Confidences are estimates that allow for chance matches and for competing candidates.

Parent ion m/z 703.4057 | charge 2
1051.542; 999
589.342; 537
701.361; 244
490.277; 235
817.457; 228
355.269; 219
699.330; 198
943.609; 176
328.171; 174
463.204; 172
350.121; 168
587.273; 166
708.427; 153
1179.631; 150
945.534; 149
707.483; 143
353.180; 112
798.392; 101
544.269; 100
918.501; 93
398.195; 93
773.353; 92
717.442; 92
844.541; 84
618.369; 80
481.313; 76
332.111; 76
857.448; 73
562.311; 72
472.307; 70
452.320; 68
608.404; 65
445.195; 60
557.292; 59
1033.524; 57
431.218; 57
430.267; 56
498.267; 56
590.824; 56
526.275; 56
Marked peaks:
- y(3), 350.121
- y(4), 463.204
- y(6), 699.330
- y(7), 798.392
- y(10), 1051.542
- y(10)^2, 526.275
- y(11), 1179.631
- b(3), 355.269
- b(4), 452.320
- b(6), 608.404
- b(7), 707.483
- b(8), 844.541
- b(9), 943.609
- b(9)^2, 472.307
- y(3)-H2O, 332.111
- y(4)-H2O, 445.195
- y(5)-H2O, 544.269
- y(10)-H2O, 1033.524
- internal-PGVVH, 490.277
- internal-PGVVHV, 589.342
Proposed sequence: ILKPGVVHVIDTD (99%)
PTMs: none
Elemental formula: C64H108N16O19
Theoretical neutral mass: 1404.7977 Da
Bonds covered: 8 of 12
Protein's organism: Camelus dromedarius
Observed mass: 1404.797 Da
Order taken from the database: G5-V6, D11-D13

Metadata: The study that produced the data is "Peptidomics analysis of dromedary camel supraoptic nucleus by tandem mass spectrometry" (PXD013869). Sample from Camelus dromedarius. Supraoptic nucleus extracted in aqueous 2,5-dihydroxybenzoic acid; extracts pooled by season, fractionated on C18 HPLC (HFBA) every 2 min; selected fractions analysed by nano-LC (PepMap C18, formic acid/acetonitrile) MS/MS on Bruker Impact HD with CaptiveSpray. Sample details: run type: fraction series; material: supraoptic nucleus; setting: winter; extract: aqueous 2,5-dihydroxybenzoic acid extract, C18 HPLC fraction. No protease was added before measurement. The instrument used was impact HD.